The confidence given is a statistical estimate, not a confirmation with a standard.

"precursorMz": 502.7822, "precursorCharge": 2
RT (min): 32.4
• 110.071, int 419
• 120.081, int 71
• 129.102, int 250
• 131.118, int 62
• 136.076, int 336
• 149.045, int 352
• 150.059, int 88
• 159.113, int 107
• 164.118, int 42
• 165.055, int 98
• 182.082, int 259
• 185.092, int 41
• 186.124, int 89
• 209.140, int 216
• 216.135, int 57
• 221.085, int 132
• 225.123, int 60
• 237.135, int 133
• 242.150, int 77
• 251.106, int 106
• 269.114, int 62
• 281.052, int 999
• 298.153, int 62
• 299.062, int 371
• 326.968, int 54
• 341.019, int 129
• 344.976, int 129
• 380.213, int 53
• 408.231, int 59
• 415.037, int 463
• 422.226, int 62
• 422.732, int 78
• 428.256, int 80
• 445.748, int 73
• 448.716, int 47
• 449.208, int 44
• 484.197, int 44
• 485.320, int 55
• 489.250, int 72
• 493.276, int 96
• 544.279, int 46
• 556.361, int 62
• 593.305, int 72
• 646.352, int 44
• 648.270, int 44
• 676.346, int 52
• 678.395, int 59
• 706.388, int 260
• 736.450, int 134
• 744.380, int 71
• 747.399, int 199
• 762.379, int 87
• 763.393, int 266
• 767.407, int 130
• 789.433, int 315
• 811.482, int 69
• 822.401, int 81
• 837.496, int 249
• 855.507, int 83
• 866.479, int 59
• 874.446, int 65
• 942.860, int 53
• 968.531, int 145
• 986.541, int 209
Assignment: SKIRAPTTM (fairly high)
Modified residues: none; Chemical formula: C42H77N13O13S; Calculated monoisotopic mass: 1003.5485 Da; Error: +1.4 ppm; Bonds covered: 6 of 8; Species: Homo sapiens; Precursor neutral mass: 1003.550 Da; Residues the ladder does not order: S1-K2, P6-T7
Fragment annotation: 150.059 y1 | 216.135 b2 | 251.106 y2 | 428.256 b8 2+ | 449.208 y4 | 485.320 b4 | 556.361 b5 | 676.346 y6 | 736.450 b7-H2O | 789.433 y7 | 837.496 b8-H2O | 855.507 b8

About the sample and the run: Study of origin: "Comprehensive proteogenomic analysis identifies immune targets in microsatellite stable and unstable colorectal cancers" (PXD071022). Species: Homo sapiens. Sample details: material: primary tumor tissue (colon); clinical group: colorectal adenocarcinoma; extract: HLA class I peptides (W6/32 immunoprecipitation). There was no protease digestion in this experiment. Spectrometer: Orbitrap Ascend.